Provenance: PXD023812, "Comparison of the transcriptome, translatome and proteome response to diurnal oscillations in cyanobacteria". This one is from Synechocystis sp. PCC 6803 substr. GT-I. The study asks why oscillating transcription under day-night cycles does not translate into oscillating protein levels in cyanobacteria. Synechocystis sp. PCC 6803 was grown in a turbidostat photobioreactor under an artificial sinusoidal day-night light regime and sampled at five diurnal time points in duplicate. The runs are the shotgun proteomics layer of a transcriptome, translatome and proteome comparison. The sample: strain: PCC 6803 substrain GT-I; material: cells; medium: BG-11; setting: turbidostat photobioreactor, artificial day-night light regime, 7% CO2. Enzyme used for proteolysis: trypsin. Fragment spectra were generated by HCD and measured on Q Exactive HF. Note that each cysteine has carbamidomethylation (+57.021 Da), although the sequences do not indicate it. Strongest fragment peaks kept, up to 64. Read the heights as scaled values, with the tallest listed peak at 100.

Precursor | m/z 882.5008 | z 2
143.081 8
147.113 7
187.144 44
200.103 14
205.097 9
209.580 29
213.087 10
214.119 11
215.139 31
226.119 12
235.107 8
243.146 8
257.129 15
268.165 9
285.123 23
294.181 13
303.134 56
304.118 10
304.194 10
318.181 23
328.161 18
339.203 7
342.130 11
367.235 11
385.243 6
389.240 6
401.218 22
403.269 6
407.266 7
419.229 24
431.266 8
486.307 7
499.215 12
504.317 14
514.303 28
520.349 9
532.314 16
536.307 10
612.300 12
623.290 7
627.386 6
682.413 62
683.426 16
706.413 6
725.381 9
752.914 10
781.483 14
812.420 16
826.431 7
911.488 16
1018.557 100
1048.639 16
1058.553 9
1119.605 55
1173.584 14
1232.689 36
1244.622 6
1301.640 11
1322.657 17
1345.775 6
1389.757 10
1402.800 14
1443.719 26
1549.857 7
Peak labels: y9 1018.557 | y10 1119.605 | a2 187.144 | y11 1232.689 | b2 215.139 | b5-18 514.303 | b4 419.229 | IFG internal 318.181 | b4-18 401.218 | b5 532.314 | a5 504.317 | y13 1402.800 | y2 294.181 | PSQGEI internal 612.300 | PSQGE internal 499.215 | y4 520.349 | IFGL internal 431.266 | y3 407.266 | y1 147.113 | y14 1549.857 | y6 706.413 | y12 1345.775 | b6-18 627.386 | GLLT internal 385.243
Hits:
1. TIFGLLTPSQGEIIFK (0.99)
Mods: none
Formula: C84H134N18O23
Monoisotopic mass: 1762.9869 Da
Precursor error: +0.1 ppm
Cleavages seen: 11 of 15
Organism: Synechocystis sp.
Neutral mass: 1762.987 Da